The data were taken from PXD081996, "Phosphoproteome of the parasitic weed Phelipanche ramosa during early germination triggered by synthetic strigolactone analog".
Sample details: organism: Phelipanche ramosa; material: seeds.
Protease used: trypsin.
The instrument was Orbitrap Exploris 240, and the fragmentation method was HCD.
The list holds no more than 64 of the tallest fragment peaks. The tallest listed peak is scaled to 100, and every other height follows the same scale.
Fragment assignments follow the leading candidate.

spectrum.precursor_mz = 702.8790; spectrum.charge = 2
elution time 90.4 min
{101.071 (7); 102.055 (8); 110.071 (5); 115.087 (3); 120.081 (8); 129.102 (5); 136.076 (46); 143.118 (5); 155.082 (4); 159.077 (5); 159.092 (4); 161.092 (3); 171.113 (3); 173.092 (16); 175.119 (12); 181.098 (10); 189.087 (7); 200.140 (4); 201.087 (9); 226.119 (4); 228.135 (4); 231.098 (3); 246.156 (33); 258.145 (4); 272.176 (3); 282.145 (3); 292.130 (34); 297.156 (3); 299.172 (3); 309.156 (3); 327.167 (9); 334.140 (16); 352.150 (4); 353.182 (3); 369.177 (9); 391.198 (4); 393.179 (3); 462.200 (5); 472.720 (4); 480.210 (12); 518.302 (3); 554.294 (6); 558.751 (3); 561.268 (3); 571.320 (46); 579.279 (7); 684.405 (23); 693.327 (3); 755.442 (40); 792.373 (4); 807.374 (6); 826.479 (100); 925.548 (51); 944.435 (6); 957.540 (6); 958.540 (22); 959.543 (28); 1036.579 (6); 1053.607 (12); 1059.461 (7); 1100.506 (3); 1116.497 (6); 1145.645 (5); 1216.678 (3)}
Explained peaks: imm Q at 101.071; imm Y at 136.076; internal-VA-CO at 143.118; a2 at 161.092; internal-VA at 171.113; y1 at 175.119; b2 at 189.087; internal-QV-CO at 200.140; internal-QV at 228.135; y2 at 246.156; internal-YQ at 292.130; internal-QVA at 299.172; b3-H2O at 334.140; b3 at 352.150; internal-YQV at 391.198; internal-TYQ at 393.179; b4-H2O at 462.200; b4 at 480.210; y5-NH3 at 554.294; b5-H2O at 561.268; y5 at 571.320; b5 at 579.279; y6 at 684.405; y7 at 755.442; y8 at 826.479; y9 at 925.548; y10-NH3 at 1036.579; y10 at 1053.607; y11 at 1216.678
Putative peptide: STYQVAALPLN[+0.9840]AR (confidence 95%)
PTMs: deamidation on N11
Calculated monoisotopic mass: 1403.7409 Da
Error: +1.8 ppm
Share of listed intensity explained: 69%
Bonds covered: 9 of 12
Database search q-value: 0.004
Order not shown by the fragments: S1-T2, P9-N11